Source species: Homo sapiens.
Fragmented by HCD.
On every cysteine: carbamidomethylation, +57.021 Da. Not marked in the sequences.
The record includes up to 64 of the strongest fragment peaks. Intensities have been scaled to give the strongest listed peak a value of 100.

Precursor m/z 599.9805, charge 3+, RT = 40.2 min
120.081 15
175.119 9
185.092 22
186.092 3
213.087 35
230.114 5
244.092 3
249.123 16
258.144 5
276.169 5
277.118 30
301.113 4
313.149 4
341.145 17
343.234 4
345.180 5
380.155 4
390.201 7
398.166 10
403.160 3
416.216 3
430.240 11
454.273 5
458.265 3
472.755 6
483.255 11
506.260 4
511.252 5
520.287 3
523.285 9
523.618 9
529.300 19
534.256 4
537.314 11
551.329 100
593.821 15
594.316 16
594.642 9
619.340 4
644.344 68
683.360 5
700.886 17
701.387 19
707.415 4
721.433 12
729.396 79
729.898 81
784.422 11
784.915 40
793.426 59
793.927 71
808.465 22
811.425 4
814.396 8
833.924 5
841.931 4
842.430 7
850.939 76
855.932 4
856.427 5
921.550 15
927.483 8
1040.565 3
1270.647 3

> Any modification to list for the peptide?
No reportable modification.

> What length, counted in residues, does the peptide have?
The peptide has 16 residues.

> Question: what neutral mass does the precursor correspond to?
1796.920 Da, i.e. (m/z − 1.00728) × 3.

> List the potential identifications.
PDQGITEILMNRPSAR - 99%

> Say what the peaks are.
175.119 y1; 185.092 a2; 213.087 b2; 244.092 internal-DQ; 301.113 internal-DQG; 313.149 a3; 341.145 b3; 380.155 b4-H2O; 398.166 b4; 416.216 y7++; 430.240 y4; 472.755 y8++; 483.255 a5; 511.252 b5; 529.300 y9++; 593.821 y10++; 644.344 y11++; 683.360 y6-NH3; 700.886 y12++; 701.387 y12++ M+1; 729.396 y13++; 729.898 y13++ M+1; 784.422 y14-H2O++; 784.915 y14-NH3++; 793.426 y14++; 793.927 y14++ M+1; 814.396 y7-NH3; 841.931 y15-H2O++; 842.430 y15-NH3++; 850.939 y15++; 927.483 y8-NH3; 1040.565 y9-NH3; 1270.647 y11-NH3

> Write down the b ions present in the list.
b2, b3, b4 and b5.